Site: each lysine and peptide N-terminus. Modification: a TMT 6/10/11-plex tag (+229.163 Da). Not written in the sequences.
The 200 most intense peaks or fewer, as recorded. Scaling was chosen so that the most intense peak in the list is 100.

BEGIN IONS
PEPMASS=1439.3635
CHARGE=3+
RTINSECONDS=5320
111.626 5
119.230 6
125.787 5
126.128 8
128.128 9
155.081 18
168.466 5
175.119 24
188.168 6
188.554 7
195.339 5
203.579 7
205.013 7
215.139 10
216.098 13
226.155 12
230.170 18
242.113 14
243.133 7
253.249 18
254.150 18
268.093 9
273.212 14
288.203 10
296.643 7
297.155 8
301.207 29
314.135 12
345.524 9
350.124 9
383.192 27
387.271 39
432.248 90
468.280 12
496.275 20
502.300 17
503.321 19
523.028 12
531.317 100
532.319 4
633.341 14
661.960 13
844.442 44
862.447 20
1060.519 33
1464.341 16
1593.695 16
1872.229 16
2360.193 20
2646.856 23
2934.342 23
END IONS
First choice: AMVPTDSEIENTNISPGVELVESSSSYQM[Oxidation]LTQMDVLR
Confidence: 90%
Other contenders: -
Modifications: oxidation on M29; Mass error: -1.4 ppm; Intensity explained: 70%; Bond coverage: 11 of 36; Protein: CBS domain-containing protein (KIW84_058323, A0A9D4X4N2)
What each peak is: 531.317 is b3, 432.248 is b2, 844.442 is b6, 387.271 is y3, 1060.519 is b8, 301.207 is b1, 383.192 is internal PGVE, 175.119 is y1, 496.275 is internal PGVEL, 862.447 is y7, 503.321 is a3, 230.170 is intact tag, 155.081 is internal PG, 254.150 is internal PGV, 502.300 is y4, 242.113 is internal SPG, 633.341 is y5, 273.212 is a1, 216.098 is internal NT, 314.135 is internal PTD, 215.139 is internal LT, 288.203 is y2, 128.128 is reporter ion, 126.128 is reporter ion, 243.133 is internal EI, 532.319 is b3 M+1

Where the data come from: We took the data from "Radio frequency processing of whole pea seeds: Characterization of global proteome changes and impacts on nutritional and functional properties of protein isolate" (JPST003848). The specimen is from Lathyrus oleraceus subsp. oleraceus. Sample details: material: seed protein isolate. The proteins had been digested by trypsin. The mass spectrometer was Q Exactive.